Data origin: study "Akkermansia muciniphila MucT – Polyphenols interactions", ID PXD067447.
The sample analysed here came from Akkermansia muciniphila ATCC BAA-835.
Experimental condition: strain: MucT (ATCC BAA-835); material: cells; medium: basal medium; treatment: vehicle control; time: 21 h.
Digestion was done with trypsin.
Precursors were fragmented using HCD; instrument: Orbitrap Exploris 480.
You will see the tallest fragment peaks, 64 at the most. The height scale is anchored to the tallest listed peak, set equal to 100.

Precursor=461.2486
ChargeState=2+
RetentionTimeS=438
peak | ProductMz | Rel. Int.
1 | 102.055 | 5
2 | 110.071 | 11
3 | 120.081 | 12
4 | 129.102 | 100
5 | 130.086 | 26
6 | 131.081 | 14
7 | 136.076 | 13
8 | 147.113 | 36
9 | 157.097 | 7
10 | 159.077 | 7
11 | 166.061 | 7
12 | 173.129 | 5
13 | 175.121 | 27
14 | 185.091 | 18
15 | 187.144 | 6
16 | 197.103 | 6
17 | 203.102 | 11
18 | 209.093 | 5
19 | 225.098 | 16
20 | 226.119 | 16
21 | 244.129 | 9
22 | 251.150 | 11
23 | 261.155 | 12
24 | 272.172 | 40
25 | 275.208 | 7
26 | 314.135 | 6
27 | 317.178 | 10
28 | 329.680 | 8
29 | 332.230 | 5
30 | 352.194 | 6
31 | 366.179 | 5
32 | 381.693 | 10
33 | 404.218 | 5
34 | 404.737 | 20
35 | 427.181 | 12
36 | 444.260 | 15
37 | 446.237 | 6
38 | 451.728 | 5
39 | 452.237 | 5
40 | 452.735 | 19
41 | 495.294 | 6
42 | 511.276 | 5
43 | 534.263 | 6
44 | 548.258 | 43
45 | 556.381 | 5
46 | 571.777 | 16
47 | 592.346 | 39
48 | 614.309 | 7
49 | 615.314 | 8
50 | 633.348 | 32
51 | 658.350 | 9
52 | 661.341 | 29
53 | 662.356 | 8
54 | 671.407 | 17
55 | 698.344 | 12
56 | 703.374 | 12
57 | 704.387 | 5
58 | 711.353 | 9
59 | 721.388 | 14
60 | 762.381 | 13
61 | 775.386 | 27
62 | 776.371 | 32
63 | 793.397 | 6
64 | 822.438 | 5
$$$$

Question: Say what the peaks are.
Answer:
147.113,y1 +K
261.155,y2 +N
548.258,b4
661.341,b5 +I
775.386,b6 +N
129.102,y1-H2O
130.086,y1-NH3
244.129,y2-NH3
633.348,a5
452.735,p-NH3²⁺
136.076,immonium Y

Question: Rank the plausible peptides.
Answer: YRNNINK (confidence 85%)
Likely interfering peptide: TTEPYGKK, 2+, precursor 462.25. Ions: b2 203.102, y2 275.208, y3 332.230, y4 495.294, y5 592.346, y6 721.388, y7 822.438